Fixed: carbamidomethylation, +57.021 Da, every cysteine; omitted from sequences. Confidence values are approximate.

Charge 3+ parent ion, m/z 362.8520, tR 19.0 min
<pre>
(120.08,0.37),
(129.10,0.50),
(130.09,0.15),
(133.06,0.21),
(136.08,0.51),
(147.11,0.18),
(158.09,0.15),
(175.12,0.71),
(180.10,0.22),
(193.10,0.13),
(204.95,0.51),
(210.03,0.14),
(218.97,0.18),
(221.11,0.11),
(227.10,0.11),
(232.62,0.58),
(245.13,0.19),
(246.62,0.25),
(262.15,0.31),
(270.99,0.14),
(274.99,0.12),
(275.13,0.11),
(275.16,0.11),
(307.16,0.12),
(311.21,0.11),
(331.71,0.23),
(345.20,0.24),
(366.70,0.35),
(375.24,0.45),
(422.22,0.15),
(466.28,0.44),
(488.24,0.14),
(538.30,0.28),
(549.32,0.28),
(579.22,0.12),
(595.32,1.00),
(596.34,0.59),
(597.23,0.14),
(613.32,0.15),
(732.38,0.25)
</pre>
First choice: KDQ[-17.0265]HGYISR
ID confidence: more likely than not, 75%
Peak identities: 175.12 is y_1 | 262.15 is y_2 | 375.24 is y_3 | 538.30 is y_4 | 595.32 is y_5 | 732.38 is y_6 | 366.70 is y_6^2 | 422.22 is y_7^2 | 246.62 is b_4^2 | 158.09 is y_1-NH3 | 245.13 is y_2-NH3 | 227.10 is b_2-NH3 | 136.08 is imm(Y)

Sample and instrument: Sample source (organism): Bombyx mori. The protease used was trypsin. Which instrument and fragmentation? Orbitrap Exploris 480 and HCD.